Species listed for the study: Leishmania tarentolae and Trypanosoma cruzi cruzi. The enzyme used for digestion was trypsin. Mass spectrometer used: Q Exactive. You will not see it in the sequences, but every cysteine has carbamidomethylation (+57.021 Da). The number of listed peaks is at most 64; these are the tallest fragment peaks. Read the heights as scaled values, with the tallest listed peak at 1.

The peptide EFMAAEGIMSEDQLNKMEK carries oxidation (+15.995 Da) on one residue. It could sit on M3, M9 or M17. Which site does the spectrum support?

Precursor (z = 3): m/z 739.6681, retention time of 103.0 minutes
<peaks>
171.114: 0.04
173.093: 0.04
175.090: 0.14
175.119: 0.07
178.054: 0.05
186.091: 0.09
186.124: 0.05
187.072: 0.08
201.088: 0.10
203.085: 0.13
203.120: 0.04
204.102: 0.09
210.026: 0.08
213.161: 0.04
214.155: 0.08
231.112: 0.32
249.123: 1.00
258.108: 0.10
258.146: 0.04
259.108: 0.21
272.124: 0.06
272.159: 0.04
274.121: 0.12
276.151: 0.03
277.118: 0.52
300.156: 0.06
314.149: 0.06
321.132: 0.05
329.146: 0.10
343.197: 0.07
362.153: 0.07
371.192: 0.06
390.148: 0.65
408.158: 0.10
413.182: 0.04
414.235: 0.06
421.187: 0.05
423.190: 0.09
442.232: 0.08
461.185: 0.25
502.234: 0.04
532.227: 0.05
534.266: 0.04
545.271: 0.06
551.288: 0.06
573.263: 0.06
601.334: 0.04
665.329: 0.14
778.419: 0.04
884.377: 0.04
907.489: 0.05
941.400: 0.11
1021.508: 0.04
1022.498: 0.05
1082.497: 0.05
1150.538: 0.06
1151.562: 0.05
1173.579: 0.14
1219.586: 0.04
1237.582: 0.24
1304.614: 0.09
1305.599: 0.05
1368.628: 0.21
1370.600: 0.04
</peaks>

So it is M17: EFMAAEGIMSEDQLNKM[Oxidation]EK. Fits M17, not M9: y3 at 423.190, y5 at 665.329 and y10 at 1237.582. The site that agrees with y5 at 665.329, y10 at 1237.582 and y11 at 1368.628 is M17 and not M3.

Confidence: 0.99
Peak labels: {"a2": 249.123, "b3-H2O": 390.148, "b2": 277.118, "b4-H2O": 461.185, "y10": 1237.582, "b2-H2O": 259.108, "y11": 1368.628, "y5": 665.329, "y10-CH4SO": 1173.579, "internal-MA-CO": 175.090, "internal-MA": 203.085, "internal-MAA": 274.121, "internal-AEG": 258.108, "b3": 408.158, "internal-AAEG": 329.146, "internal-AE": 201.088, "y11-CH4SO": 1304.614, "y3": 423.190, "internal-EG": 187.072, "internal-EGI": 300.156, "y9": 1150.538, "internal-AAE": 272.124, "y4": 551.288, "internal-AEGI": 371.192, "b5-H2O": 532.227, "y8": 1021.508, "y2-H2O": 258.146, "y10-H2O": 1219.586, "y6": 778.419, "y5-CH4SO": 601.334, "internal-GI": 171.114, "internal-AE-CO": 173.093, "y4-NH3": 534.266, "y2": 276.151}